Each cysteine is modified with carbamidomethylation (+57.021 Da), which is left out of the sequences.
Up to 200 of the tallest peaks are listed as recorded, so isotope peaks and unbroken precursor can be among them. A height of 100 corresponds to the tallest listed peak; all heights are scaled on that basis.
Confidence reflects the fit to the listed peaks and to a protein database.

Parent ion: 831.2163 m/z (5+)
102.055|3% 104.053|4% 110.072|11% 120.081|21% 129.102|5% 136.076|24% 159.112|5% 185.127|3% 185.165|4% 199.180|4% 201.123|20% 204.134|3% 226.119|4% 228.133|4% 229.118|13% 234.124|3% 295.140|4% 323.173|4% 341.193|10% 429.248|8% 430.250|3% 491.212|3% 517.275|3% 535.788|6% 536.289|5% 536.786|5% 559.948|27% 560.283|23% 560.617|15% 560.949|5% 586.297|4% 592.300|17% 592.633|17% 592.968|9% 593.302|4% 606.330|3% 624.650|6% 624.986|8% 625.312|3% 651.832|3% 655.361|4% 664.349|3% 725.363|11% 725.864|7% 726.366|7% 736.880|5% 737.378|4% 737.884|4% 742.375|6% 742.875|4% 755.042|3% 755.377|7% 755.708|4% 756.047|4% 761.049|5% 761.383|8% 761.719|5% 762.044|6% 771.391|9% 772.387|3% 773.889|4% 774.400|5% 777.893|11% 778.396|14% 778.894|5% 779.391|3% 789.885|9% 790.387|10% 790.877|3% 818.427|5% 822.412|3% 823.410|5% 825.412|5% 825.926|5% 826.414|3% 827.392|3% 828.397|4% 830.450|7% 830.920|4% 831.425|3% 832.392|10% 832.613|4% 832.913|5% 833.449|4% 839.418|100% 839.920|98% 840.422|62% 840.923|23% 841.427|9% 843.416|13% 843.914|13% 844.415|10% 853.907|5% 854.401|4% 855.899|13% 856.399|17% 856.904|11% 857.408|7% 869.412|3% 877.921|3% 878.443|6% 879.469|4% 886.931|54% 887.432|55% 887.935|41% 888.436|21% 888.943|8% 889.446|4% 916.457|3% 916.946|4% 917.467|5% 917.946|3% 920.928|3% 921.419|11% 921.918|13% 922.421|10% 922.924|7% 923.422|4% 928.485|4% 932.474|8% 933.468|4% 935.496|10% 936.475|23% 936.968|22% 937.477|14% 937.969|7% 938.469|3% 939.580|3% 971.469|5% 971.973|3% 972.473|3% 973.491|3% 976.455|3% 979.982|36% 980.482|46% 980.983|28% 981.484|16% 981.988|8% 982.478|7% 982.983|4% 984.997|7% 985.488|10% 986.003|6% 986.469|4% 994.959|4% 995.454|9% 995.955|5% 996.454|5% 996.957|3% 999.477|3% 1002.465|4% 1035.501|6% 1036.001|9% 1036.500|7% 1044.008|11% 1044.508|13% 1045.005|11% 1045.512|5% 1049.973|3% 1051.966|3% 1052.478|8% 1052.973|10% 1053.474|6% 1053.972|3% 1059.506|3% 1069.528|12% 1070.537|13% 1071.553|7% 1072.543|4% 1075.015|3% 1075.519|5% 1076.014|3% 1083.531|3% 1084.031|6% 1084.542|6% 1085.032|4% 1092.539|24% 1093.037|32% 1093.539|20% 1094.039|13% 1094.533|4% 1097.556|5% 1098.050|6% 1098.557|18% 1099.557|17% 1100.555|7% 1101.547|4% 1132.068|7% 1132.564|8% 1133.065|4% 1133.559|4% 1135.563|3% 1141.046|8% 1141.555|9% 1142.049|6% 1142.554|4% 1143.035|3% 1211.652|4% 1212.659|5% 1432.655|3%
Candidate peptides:
1) DLFDMKPFEDALRVPPPPQSVSMAEQLRGEPWFHGK - 90%
Explained intensity: 62%
Species: Homo sapiens
Interpreted peaks: y_2 (204.134), y_3 (341.193), y_6 (771.391), y_12 2+ (742.375), y_13 2+ (777.893), y_14 2+ (843.416), y_15 2+ (886.931), y_17 2+ (979.982), y_18 2+ (1044.008), y_19 2+ (1092.539), b_2 (229.118), b_4 (491.212), b_13 2+ (789.885), b_14 2+ (839.418), b_14 3+ (559.948), b_15 3+ (592.300), b_16 2+ (936.475), b_16 3+ (624.650), b_17 2+ (984.997), b_19 2+ (1097.556), b_20 3+ (761.049), y_1-H2O (129.102), y_15-H2O 2+ (877.921), y_17-NH3 2+ (971.469), y_18-NH3 2+ (1035.501), y_19-H2O 2+ (1083.531), y_19-NH3 2+ (1084.031), b_8-H2O (976.455), b_20-H2O 2+ (1132.068), a_2 (201.123), internal AL (185.127), internal PQ (226.119), internal PPQ (323.173), internal PPPPQ (517.275), imm. E (102.055), imm. M (104.053), imm. H (110.072), imm. F (120.081), b_14 3+ iso1 (560.283), b_14 3+ iso2 (560.617), b_14 3+ iso3 (560.949), b_15 3+ iso1 (592.633), b_15 3+ iso2 (592.968), b_15 3+ iso3 (593.302), b_16 3+ iso1 (624.986), y_12 2+ iso1 (742.875), b_20 3+ iso1 (761.383), b_20 3+ iso2 (761.719), y_13 2+ iso1 (778.396), y_13 2+ iso2 (778.894), y_13 2+ iso3 (779.391), b_13 2+ iso1 (790.387), b_14 2+ iso1 (839.920), b_14 2+ iso2 (840.422), b_14 2+ iso3 (840.923), y_14 2+ iso1 (843.914), y_14 2+ iso2 (844.415), y_15 2+ iso1 (887.432), y_15 2+ iso2 (887.935), y_15 2+ iso3 (888.436), y_17-NH3 2+ iso1 (971.973), y_17-NH3 2+ iso2 (972.473), y_17 2+ iso1 (980.482), y_17 2+ iso2 (980.983), y_17 2+ iso3 (981.484), y_18-NH3 2+ iso1 (1036.001), y_18-NH3 2+ iso2 (1036.500), y_18 2+ iso1 (1044.508), y_18 2+ iso2 (1045.005), y_18 2+ iso3 (1045.512), y_19-NH3 2+ iso1 (1084.542), y_19 2+ iso1 (1093.037), y_19 2+ iso2 (1093.539), y_19 2+ iso3 (1094.039), b_19 2+ iso1 (1098.050), b_20-H2O 2+ iso1 (1132.564), b_20-H2O 2+ iso2 (1133.065), b_20-H2O 2+ iso3 (1133.559)

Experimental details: Species: Homo sapiens. Experimental condition: extract: whole proteome; method: triplex SILAC (light/medium/heavy), basic reversed-phase fractionation, Q Exactive; silac mix: light lenalidomide 1 uM, medium lenalidomide 10 uM, heavy DMSO; fraction: 04. Protease: trypsin. The spectra were recorded with HCD fragmentation.